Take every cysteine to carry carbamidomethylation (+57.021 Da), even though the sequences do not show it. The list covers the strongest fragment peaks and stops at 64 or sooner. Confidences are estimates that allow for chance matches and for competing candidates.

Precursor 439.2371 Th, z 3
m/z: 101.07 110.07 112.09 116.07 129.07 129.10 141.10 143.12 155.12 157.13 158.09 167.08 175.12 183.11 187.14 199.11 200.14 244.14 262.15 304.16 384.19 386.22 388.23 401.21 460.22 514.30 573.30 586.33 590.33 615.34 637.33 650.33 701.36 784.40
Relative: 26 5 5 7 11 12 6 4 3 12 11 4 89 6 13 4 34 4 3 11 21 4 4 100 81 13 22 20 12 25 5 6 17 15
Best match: SRTDLQTLPER 99%
Chemical formula: C54H94N18O20
Calculated monoisotopic mass: 1314.6892 Da
Precursor error: +0.2 ppm
Precursor neutral mass: 1314.689 Da
Explained peaks: Imm-Q 101.07; Imm-R-NH3 112.09; y1-NH3 158.09; y1 175.12; b2 244.14; y2 304.16; y3-NH3 384.19; y3 401.21; b4 460.22; y4 514.30; b5 573.30; y5 615.34; b6 701.36; b7-H2O 784.40

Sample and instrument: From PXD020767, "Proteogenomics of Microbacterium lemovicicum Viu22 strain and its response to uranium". Sample species: Microbacterium sp. LEw-1055. Sample conditions: strain: Viu22. The digest was prepared with trypsin. The peptides were measured on Q Exactive HF.